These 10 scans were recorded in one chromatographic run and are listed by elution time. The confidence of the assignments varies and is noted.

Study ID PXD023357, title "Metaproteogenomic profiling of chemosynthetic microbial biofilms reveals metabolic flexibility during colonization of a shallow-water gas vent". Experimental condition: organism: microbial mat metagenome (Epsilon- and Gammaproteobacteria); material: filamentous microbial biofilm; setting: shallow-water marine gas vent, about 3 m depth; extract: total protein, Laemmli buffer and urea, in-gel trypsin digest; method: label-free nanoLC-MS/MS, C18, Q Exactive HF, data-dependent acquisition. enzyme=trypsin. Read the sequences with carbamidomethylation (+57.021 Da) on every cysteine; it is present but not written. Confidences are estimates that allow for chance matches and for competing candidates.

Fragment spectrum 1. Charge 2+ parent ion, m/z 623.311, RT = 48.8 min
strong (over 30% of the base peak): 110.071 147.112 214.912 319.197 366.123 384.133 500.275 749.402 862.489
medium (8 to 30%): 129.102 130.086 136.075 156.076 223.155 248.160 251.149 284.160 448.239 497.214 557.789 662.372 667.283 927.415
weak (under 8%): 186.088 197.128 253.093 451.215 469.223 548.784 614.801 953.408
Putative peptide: no confident match

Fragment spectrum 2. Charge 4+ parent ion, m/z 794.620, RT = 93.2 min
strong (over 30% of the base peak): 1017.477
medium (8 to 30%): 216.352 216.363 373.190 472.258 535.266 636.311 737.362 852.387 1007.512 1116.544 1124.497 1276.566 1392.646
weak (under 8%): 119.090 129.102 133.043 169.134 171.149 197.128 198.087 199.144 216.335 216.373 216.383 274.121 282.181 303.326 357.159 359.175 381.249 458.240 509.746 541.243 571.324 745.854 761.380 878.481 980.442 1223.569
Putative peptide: ASGMEGVKPGVYSEPVCTTVGSQDTTGAMTR isolated at M+2
Est. probability: 0.90
Mods: only the fixed ones
Matched intensity: 28%
Assigned peaks: immonium C(cam) (133.043) | b3-H2O (198.087) | internal PVC (357.159) | y5 (535.266) | y6 (636.311) | y7 (737.362) | y8 (852.387) | y9 (980.442) | y11 (1124.497) | y12 (1223.569) | b14 (1392.646)

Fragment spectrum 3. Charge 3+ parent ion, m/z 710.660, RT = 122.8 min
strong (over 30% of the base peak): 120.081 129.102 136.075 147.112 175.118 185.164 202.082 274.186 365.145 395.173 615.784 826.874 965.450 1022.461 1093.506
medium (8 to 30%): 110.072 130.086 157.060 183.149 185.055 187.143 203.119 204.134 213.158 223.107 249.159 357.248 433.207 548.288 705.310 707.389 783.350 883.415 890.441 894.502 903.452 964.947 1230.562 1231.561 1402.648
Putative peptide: SNYISYATHASW[Dioxidation]QWEVR
Est. probability: 0.40
Not ruled out: SNYISYATHASWQW[Dioxidation]EVR (prob. 0.35)
Assigned peaks under the best match: immonium H (110.072) | immonium Y (136.075) | y1 (175.118) | b2-NH3 (185.055) | b2 (202.082) | y2 (274.186) | b3 (365.145) | y9^2+ (615.784) | y13^2+ (826.874) | y14^2+ (883.415) | y15^2+ (964.947) | y7 (1022.461) | y8 (1093.506) | y9 (1230.562) | y9 M+1 (1231.561) | y11 (1402.648)

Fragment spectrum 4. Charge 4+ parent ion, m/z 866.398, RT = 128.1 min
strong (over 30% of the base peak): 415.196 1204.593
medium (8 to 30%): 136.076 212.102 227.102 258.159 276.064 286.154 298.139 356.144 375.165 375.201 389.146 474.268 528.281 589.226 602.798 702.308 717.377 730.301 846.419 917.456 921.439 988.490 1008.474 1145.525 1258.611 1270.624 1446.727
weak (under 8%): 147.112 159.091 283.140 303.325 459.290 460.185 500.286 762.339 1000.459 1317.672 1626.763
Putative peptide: no confident match

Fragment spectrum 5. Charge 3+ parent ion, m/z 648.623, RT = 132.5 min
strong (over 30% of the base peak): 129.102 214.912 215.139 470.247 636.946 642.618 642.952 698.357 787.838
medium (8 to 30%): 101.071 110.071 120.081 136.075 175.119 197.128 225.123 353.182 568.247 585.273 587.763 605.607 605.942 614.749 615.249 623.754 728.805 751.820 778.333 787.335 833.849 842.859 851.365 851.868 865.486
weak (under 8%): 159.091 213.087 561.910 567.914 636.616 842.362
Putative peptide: ELQAFAQFASDLDAHSR with a calcium ion in place of two protons (+37.947 Da) (unlocalised)
Est. probability: 0.40
Assigned peaks: immonium Q (101.071) | immonium H (110.071) | immonium F (120.081) | y1 (175.119) | a2 (215.139) | b2-H2O (225.123) | b3-H2O (353.182) | y4 (470.247) | y15^3+ (567.914) | y5-NH3 (568.247) | y5 (585.273) | y16^3+ (605.607) | y16^3+ M+1 (605.942) | precursor-H2O^3+ (642.618) | precursor-NH3^3+ (642.952) | y6 (698.357) | y13^2+ (751.820) | y14-H2O^2+ (778.333) | y14^2+ (787.335) | y14^2+ M+1 (787.838) | y15-H2O^2+ (842.362) | y15-NH3^2+ (842.859) | y15^2+ (851.365) | y15^2+ M+1 (851.868)

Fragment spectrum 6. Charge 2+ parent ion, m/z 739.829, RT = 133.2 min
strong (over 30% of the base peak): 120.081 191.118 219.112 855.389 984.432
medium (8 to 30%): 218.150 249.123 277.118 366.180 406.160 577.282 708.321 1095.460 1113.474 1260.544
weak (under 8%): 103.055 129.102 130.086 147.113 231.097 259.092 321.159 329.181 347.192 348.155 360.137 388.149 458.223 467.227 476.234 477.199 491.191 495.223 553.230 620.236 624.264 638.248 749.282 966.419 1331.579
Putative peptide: unknown

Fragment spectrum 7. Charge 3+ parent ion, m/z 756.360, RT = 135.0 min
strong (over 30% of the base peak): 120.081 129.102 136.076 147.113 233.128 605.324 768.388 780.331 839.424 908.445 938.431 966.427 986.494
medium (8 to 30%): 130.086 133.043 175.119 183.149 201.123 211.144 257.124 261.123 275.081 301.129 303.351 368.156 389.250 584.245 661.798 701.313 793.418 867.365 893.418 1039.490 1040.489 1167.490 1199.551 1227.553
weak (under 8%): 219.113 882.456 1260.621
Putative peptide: YHTTYNINCLFAYSETLR isolated at M+1
Est. probability: 0.99
Mods: only the fixed ones
Matched intensity: 54%
Assigned peaks: immonium F (120.081) | immonium C(cam) (133.043) | immonium Y (136.076) | y1 (175.119) | internal FA (219.113) | internal NC (275.081) | b2 (301.129) | y3 (389.250) | b9^2+ (584.245) | y5 (605.324) | y6 (768.388) | b6 (780.331) | y7 (839.424) | b7 (893.418) | y8 (986.494) | b9 (1167.490)

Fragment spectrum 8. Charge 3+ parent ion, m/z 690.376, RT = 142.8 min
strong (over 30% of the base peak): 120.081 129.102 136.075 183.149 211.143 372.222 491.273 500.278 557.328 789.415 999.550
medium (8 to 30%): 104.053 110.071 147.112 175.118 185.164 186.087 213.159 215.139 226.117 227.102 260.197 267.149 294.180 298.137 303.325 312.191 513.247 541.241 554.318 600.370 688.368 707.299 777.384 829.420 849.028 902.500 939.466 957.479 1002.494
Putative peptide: AGANMIITGAGLPLTMPE[Methyl]AVK
Est. probability: 0.35
Assigned peaks: immonium M (104.053) | y1-H2O (129.102) | y1 (147.112) | internal LP-CO (183.149) | internal AN (186.087) | internal LP (211.143) | internal IT (215.139) | internal PLT-H2O (294.180) | internal PLT (312.191) | y9-H2O^2+ (491.273) | y9^2+ (500.278) | b6-NH3 (541.241) | y5 (557.328) | y6 (688.368) | y7 (789.415) | b9 (829.420) | y8 (902.500) | b11-H2O (939.466) | b11 (957.479) | y9 (999.550)

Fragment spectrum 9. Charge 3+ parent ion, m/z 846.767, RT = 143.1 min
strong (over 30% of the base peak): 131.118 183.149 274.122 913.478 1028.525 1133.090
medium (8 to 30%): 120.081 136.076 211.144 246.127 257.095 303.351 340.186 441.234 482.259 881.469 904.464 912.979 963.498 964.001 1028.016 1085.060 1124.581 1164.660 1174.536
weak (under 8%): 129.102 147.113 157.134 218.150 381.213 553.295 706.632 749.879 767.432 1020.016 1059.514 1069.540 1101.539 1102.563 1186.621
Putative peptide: ICPIETPEGQNIGLINTLATYAK with a sodium ion in place of a proton (+21.982 Da) (unlocalised)
Est. probability: 0.90
Assigned peaks: y1-H2O (129.102) | immonium Y (136.076) | y1 (147.113) | internal PI-CO (183.149) | internal PI (211.144) | y2 (218.150) | a2 (246.127) | b2 (274.122) | internal PIE (340.186) | y3 (381.213) | y8^2+ (441.234) | y4 (482.259) | y5 (553.295) | y7 (767.432) | y8 (881.469) | y17-NH3^2+ (904.464) | y17^2+ (912.979) | y17^2+ M+1 (913.478) | y18^2+ (963.498) | y18^2+ M+1 (964.001) | y19^2+ (1028.016) | y19^2+ M+1 (1028.525) | y21-NH3^2+ (1124.581) | y21^2+ (1133.090) | y11 (1164.660)

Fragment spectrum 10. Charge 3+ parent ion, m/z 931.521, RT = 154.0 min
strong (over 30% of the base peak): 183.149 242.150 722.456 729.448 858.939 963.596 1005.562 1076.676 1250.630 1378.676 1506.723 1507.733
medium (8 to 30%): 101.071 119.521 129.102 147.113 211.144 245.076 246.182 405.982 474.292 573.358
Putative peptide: LKGNPLVIQLPIGAEEN[Deamidated]FEGVVDLVK
Est. probability: 0.85
Mods: deamidation on N17
Matched intensity: 91%
Assigned peaks: immonium Q (101.071) | y1-H2O (129.102) | y1 (147.113) | internal PL-CO (183.149) | internal PL (211.144) | internal IQ (242.150) | internal EN[Deamidated] (245.076) | y2 (246.182) | y4 (474.292) | y5 (573.358) | b7 (722.456) | y7 (729.448) | y16^2+ (858.939) | b9 (963.596) | y9 (1005.562) | b10 (1076.676) | y12 (1378.676) | y14 (1506.723) | y14 M+1 (1507.733)